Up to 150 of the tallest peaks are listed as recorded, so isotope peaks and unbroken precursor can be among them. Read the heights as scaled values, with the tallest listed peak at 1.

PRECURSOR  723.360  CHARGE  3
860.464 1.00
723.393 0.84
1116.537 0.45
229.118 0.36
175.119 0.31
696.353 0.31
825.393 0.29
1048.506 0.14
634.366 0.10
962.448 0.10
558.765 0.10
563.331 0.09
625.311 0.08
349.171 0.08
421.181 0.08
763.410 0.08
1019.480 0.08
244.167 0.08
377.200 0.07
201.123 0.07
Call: FEKGETLDQLM[Oxidation]PEAFAAVR (fairly confident)
Chemical formula: C96H150N24O31S
Monoisotopic mass: 2167.0620 Da
Share of listed intensity explained: 46%
Backbone bonds with an ion: 6 of 18
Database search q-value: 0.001
Neutral mass: 2167.058 Da
Assigned peaks: 175.119 y1+, 201.123 int. LD-CO, 229.118 int. LD, 563.331 y5+, 634.366 y6+, 763.410 y7+, 860.464 y8+, 1048.506 b9+

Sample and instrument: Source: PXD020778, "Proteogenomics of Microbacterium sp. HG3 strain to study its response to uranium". The sample material stems from Microbacterium sp. Sample conditions: strain: HG3. Digestion enzyme: trypsin. Data acquired on Q Exactive HF.